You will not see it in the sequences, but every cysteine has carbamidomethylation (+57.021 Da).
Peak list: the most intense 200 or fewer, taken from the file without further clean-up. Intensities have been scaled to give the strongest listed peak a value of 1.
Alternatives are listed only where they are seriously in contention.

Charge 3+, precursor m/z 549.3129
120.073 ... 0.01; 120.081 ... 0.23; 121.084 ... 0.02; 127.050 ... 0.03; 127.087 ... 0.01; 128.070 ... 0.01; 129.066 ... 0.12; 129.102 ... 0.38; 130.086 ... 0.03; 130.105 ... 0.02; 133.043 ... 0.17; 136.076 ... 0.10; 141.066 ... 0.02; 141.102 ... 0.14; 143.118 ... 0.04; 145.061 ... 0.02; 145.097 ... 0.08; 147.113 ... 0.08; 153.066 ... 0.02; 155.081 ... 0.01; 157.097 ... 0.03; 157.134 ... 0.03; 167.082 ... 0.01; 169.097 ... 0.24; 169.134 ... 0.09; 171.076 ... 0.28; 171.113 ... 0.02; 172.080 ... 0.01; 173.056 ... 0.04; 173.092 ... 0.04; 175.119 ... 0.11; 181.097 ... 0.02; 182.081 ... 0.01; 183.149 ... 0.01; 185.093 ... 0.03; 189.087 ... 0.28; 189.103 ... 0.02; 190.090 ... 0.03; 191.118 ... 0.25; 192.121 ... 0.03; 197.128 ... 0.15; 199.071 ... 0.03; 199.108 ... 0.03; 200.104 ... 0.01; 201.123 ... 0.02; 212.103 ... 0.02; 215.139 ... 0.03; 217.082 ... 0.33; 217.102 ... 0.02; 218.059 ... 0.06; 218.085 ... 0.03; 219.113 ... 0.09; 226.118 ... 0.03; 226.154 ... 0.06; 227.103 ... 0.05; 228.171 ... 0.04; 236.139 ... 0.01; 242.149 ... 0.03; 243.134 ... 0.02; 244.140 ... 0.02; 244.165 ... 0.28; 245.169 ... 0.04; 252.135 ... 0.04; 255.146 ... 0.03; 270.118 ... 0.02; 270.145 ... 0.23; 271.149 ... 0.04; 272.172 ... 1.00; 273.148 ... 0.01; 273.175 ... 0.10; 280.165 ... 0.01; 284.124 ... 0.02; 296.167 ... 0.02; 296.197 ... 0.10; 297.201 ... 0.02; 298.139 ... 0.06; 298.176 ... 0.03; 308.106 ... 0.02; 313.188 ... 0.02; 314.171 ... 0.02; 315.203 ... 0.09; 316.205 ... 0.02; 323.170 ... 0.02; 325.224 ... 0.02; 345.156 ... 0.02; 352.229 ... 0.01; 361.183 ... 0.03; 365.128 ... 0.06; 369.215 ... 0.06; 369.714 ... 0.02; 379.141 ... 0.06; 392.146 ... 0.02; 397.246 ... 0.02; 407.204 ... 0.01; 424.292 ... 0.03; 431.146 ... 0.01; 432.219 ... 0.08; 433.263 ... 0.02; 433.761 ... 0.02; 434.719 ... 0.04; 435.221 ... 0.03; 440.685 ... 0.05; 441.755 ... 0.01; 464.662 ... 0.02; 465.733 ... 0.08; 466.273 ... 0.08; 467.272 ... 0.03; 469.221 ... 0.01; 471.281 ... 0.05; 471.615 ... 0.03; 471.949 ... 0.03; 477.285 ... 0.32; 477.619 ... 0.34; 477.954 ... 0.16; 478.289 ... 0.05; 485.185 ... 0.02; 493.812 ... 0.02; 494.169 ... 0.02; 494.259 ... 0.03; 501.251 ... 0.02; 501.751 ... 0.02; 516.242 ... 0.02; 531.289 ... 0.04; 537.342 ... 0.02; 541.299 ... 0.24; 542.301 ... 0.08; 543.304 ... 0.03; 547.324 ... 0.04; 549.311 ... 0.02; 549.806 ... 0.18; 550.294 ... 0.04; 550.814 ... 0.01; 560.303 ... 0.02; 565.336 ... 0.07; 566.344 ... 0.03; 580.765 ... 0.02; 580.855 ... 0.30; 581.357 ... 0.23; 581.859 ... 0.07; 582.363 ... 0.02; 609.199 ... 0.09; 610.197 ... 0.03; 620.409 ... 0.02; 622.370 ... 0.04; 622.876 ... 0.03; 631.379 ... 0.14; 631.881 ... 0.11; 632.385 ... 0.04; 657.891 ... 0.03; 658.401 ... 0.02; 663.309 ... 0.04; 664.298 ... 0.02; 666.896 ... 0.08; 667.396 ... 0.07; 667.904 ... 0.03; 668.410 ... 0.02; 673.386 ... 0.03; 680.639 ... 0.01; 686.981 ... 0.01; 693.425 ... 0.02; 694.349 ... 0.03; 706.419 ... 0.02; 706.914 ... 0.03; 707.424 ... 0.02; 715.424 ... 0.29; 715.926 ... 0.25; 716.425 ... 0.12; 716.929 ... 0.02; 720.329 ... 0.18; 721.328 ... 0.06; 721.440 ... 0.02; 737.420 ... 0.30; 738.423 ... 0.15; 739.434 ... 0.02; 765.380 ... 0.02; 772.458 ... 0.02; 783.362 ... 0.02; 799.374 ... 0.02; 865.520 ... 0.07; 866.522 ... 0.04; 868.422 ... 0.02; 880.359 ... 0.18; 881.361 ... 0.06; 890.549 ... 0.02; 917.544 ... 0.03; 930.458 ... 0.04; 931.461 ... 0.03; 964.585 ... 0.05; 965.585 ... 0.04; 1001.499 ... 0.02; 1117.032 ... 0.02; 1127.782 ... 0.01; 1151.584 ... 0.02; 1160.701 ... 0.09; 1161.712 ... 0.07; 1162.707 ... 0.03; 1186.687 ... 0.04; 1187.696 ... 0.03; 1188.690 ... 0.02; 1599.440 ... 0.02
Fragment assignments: y1 +K 147.113, y2 +P 244.165, y3 +A 315.203, y5 +PE 541.299, y7 +PV 737.420, y7++ 369.215, y8 +K 865.520, y8++ 433.263, y9 +V 964.585, y11 +PV 1160.701, y11++ 580.855, y12++ +T 631.379, y13++ +A 666.896, y14++ +P 715.424, y14+++ 477.285, b2 +TD 217.082, y1-H2O 129.102, y1-NH3 130.086, y2-H2O 226.154, y3-NH3 298.176, y12-H2O++ 622.370, y13-H2O++ 657.891, y14-H2O++ 706.419, y14-NH3++ 706.914, b2-H2O 199.071, a2 189.087, prec+++ 549.311, internal-PAT-H2O 252.135, internal-PAT 270.145, internal-DPA 284.124, internal-PVV 296.197, internal-PEA 298.139, internal-VKP 325.224, internal-TPVV 397.246, internal-PVVK 424.292, internal-PVPEA 494.259, internal-PATPVV 565.336, internal-PVVKPV 620.409, y1-H2O isotope 130.105, a2 isotope 190.090, b2 isotope 218.085, y2 isotope 245.169, internal-PAT isotope 271.149, internal-PVV isotope 297.201, y3 isotope 316.205, y7++ isotope 369.714, y8++ isotope 433.761, y14+++ isotope 477.619, y14+++ 2nd isotope 477.954, y14+++ 3rd isotope 478.289, y5 isotope 542.301, y5 2nd isotope 543.304, internal-PATPVV isotope 566.344, y11++ isotope 581.357, y11++ 2nd isotope 581.859, y11++ 3rd isotope 582.363, y12-H2O++ isotope 622.876, y12++ isotope 631.881, y12++ 2nd isotope 632.385, y13++ isotope 667.396, y14++ isotope 715.926, y14++ 2nd isotope 716.425, y14++ 3rd isotope 716.929, y7 isotope 738.423, y8 isotope 866.522, y9 isotope 965.585, y11 isotope 1161.712, y11 2nd isotope 1162.707
Call: TDPATPVVKPVPEAPK
Probability: 99%
Alternatives: none found
PTMs: none; Monoisotopic mass: 1644.9087 Da; Backbone bonds with an ion: 11 of 15; Protein match: Protein bassoon (Bsn, O88737); Protein's organism: Mus musculus

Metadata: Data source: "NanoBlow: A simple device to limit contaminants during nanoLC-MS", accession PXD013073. Organism of origin: Mus musculus. The sample: material: brain tryptic digest; dose: 100 ng peptide injected. Digestion: trypsin. Instrument: Q Exactive; fragmentation: HCD.